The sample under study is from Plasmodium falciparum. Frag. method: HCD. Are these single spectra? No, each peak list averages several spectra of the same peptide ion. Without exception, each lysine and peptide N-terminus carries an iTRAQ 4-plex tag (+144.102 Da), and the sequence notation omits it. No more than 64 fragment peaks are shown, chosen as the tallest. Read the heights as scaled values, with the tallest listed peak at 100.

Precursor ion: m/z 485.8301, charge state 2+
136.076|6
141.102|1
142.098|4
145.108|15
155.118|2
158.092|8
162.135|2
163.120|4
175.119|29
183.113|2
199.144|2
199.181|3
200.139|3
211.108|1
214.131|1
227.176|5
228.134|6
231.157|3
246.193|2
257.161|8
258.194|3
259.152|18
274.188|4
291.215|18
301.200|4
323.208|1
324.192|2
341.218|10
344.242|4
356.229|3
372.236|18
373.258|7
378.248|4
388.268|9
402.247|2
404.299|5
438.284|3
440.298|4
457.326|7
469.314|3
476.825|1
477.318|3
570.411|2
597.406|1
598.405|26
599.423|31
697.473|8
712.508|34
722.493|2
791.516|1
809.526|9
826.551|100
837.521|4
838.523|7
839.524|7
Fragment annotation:
m/z 712.508: y6
m/z 599.423: y5
m/z 175.119: y1
m/z 598.405: b4
m/z 259.152: b1
m/z 372.236: b2
m/z 145.108: whole tag
m/z 158.092: y1-NH3
m/z 697.473: b5
m/z 257.161: y2-NH3
m/z 457.326: a3
m/z 373.258: y3
m/z 227.176: int LI
m/z 274.188: y2
m/z 344.242: a2
m/z 477.318: p-NH3^2+
m/z 231.157: a1
m/z 199.181: int LI-CO
m/z 469.314: y4-NH3
m/z 356.229: y3-NH3
m/z 199.144: int VV
m/z 570.411: a4
m/z 476.825: p-H2O^2+
Top hit: NLILVVR, near certain, 98%
PTMs: only the fixed ones | Chemical formula: C42[13C]3H83N12[15N]O10 | Monoisotopic mass: 969.6457 Da | Bond coverage: 5 of 6 | Residues the ladder does not order: none